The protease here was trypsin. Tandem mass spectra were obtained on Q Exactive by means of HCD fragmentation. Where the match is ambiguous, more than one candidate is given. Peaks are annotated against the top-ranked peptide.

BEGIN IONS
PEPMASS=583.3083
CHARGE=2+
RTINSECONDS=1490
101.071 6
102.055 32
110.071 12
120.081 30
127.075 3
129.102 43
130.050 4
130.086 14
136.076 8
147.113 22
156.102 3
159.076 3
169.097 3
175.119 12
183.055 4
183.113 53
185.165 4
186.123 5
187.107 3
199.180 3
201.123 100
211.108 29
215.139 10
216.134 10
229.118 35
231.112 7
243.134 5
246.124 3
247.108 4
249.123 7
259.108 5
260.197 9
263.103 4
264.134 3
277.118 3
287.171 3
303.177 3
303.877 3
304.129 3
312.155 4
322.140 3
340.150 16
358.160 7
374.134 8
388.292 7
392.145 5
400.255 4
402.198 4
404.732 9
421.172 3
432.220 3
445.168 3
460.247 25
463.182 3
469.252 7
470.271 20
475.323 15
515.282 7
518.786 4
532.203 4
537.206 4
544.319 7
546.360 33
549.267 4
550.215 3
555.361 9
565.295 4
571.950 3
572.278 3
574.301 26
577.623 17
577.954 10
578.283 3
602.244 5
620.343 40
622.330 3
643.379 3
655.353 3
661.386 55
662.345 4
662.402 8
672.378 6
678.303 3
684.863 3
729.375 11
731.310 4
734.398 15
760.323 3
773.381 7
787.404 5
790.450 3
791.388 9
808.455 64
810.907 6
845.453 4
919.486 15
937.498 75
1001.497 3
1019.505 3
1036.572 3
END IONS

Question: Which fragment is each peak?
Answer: 147.11 = y1 | 260.20 = y2 | 388.29 = y3 | 475.32 = y4 | 546.36 = y5 | 661.39 = y6 | 808.46 = y7 | 404.73 = y7^2+ | 937.50 = y8 | 469.25 = y8^2+ | 1036.57 = y9 | 518.79 = y9^2+ | 229.12 = b2 | 358.16 = b3 | 1019.51 = b9 | 129.10 = y1-H2O | 130.09 = y1-NH3 | 643.38 = y6-H2O | 790.45 = y7-H2O | 919.49 = y8-H2O | 460.25 = y8-H2O^2+ | 211.11 = b2-H2O | 340.15 = b3-H2O | 602.24 = b5-H2O | 1001.50 = b9-H2O | 102.06 = a1 | 201.12 = a2 | 574.30 = prec-H2O^2+ | 159.08 = internal-AS | 216.13 = internal-SK | 249.12 = internal-EF-CO | 259.11 = internal-EF-H2O | 263.10 = internal-FD | 277.12 = internal-EF | 287.17 = internal-ASK | 374.13 = internal-EFD-H2O | 392.15 = internal-EFD | 400.26 = internal-ASKI | 402.20 = internal-DASK | 421.17 = internal-FDAS | 463.18 = internal-EFDA | 120.08 = F immonium

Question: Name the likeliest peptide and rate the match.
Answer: EVEFDASKIK
Probability: 99%
Close rivals: none found

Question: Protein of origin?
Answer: Myosin light chain 3 (MYL3, P08590), residues 34 to 43.

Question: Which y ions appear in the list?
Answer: y1, y2, y3, y4, y5, y6, y7, y8 and y9.

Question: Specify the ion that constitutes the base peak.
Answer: The peak at m/z 201.123 belongs to a2, i.e. the first 2 residues (EV), charge 1+, minus CO.